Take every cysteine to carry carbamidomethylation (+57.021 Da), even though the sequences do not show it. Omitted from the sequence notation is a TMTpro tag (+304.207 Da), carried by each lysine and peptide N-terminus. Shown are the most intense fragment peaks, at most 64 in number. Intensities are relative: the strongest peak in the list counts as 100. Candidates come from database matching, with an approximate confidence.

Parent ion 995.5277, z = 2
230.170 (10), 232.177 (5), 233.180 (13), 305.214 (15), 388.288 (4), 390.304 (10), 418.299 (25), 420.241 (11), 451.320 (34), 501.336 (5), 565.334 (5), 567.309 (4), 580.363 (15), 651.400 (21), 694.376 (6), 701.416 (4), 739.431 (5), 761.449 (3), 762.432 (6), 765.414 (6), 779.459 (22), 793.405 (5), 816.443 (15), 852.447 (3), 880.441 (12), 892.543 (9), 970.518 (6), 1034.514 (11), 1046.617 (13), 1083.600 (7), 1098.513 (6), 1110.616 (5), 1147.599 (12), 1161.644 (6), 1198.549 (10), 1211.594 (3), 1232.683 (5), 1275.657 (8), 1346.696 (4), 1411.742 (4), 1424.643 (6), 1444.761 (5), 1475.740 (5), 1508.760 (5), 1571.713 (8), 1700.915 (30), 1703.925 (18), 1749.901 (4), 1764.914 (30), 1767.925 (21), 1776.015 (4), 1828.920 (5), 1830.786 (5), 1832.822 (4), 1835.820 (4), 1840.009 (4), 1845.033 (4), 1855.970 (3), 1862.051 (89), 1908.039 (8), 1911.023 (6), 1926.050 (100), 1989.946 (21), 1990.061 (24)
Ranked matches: {"LM[Oxidation]EADM[Oxidation]AIQAEK": "very high"}
Calculated mass: 1989.0408 Da
Error: +0.0 ppm
Cleavages seen: 10 of 11
Source protein: Spectrin beta chain, erythrocytic-like (LOC103067093, A0A9F2WA83)
Taxon: Python bivittatus
Order not fixed by the main ion series: M6-A7
Fragment ions: 305.214 -> intact tag | 390.304 -> a1 | 418.299 -> b1 | 451.320 -> y1 | 501.336 -> b2-CH4SO | 565.334 -> b2 | 580.363 -> y2 | 651.400 -> y3 | 694.376 -> b3 | 701.416 -> b4-CH4SO | 761.449 -> y4-H2O | 762.432 -> y4-NH3 | 765.414 -> b4 | 779.459 -> y4 | 816.443 -> b5-CH4SO | 852.447 -> a5 | 880.441 -> b5 | 892.543 -> y5 | 1034.514 -> b7-CH4SO | 1046.617 -> y7-CH4SO | 1098.513 -> b7 | 1110.616 -> y7 | 1147.599 -> b8-CH4SO | 1161.644 -> y8-CH4SO | 1211.594 -> b8 | 1232.683 -> y9-CH4SO | 1275.657 -> b9-CH4SO | 1346.696 -> b10-CH4SO | 1475.740 -> b11-CH4SO | 1508.760 -> y11-CH4SO | 1990.061 -> parent

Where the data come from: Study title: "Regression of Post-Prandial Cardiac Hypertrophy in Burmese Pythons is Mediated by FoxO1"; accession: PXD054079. Sample from Python bivittatus. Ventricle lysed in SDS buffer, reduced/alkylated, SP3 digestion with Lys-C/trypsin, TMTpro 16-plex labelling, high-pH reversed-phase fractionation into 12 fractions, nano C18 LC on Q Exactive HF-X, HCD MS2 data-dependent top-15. Conditions of this sample: material: heart ventricle tissue; mixed: pooled feeding timepoints (TMT multiplex). Enzymatic digestion was performed using trypsin. Spectra were acquired on Q Exactive HF-X. Fragment m/z values are singly charged equivalents where a charge could be assigned, and as recorded otherwise.